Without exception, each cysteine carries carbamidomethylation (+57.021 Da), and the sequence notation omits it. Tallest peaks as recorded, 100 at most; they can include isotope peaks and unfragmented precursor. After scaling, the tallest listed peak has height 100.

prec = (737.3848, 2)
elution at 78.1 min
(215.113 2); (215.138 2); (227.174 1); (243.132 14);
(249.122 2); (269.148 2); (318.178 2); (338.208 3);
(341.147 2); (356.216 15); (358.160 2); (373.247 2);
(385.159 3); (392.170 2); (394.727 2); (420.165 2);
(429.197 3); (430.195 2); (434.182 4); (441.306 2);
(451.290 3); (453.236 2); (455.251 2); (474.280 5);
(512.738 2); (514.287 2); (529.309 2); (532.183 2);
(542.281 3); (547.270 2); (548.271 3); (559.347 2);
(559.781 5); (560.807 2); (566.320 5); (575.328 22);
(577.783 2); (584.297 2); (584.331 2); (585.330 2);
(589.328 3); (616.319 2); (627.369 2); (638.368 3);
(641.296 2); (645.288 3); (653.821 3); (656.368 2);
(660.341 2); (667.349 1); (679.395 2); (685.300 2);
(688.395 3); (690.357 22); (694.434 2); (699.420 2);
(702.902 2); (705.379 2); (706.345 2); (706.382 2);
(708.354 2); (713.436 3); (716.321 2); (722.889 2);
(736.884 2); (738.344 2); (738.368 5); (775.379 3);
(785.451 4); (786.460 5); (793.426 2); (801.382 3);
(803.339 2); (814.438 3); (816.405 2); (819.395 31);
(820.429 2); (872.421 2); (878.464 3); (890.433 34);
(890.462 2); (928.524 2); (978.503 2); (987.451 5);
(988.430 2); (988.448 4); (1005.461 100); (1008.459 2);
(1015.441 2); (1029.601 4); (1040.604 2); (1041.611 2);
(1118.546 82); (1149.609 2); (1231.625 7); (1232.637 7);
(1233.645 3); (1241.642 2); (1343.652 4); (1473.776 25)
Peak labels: y(3) at 474.280, y(4) at 575.328, y(5) at 690.357, y(6) at 819.395, y(7) at 890.433, y(8) at 1005.461, y(9) at 1118.546, y(9)(2+) at 559.781, y(10) at 1231.625, y(10)(2+) at 616.319, b(2) at 243.132, b(3) at 356.216, b(5) at 584.331, y(6)-H2O at 801.382, y(7)-H2O at 872.421, y(8)-H2O at 987.451, y(8)-NH3 at 988.430, b(3)-H2O at 338.208, b(4)-H2O at 451.290, b(5)-H2O at 566.320, a(2) at 215.138, int LI at 227.174, int LDAE at 429.197, y(8)-H2O isotope at 988.448, y(10) isotope at 1232.637, y(10) 2nd isotope at 1233.645
Match: ELILDAEDTWIR
Confidence in the match: 99%
PTMs: none; Share of listed intensity explained: 68%; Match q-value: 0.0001; Precursor neutral mass: 1472.755 Da

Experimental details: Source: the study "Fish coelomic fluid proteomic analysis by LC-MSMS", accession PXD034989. The protease here was trypsin. Data were collected on timsTOF Pro.